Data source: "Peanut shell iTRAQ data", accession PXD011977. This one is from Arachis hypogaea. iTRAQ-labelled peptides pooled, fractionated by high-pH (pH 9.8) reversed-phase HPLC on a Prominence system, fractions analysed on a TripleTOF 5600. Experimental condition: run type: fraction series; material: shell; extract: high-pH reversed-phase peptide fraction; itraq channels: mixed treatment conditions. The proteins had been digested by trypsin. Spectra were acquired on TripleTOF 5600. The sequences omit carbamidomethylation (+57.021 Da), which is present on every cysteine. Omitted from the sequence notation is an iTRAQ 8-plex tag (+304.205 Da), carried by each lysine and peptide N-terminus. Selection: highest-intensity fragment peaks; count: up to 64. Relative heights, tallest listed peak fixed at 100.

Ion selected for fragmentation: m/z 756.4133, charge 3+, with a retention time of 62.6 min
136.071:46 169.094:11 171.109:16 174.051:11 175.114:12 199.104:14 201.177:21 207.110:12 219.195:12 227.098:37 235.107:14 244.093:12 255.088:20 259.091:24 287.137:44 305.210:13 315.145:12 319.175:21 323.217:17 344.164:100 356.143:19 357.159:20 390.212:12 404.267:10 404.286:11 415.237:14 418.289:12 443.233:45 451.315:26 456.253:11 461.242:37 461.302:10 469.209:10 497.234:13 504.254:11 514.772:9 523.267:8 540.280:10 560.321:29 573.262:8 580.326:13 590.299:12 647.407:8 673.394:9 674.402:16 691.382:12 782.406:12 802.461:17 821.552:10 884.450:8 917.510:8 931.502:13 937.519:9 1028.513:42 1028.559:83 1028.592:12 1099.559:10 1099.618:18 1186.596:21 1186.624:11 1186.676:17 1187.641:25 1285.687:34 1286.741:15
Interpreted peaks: 287.137 int AAGS, 305.210 tag ion, 319.175 y3, 356.143 int PEE, 390.212 y4, 443.233 y5-H2O, 461.242 y5, 461.302 b2, 514.772 y10^2+, 560.321 y6, 673.394 y7, 691.382 y14-NH3^2+, 931.502 y9, 1099.559 y11, 1186.596 y12, 1285.687 y13
Putative peptide: GVFSSSIVSAPEELVAAGSR - 98%
Elemental formula: C92[13C]7H163N26[15N]O33; Calculated mass: 2266.2112 Da; Mass error: +3.0 ppm; Bonds covered: 11 of 19; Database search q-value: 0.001; Observed mass: 2266.218 Da; Peptide ends: one end was not made by the enzyme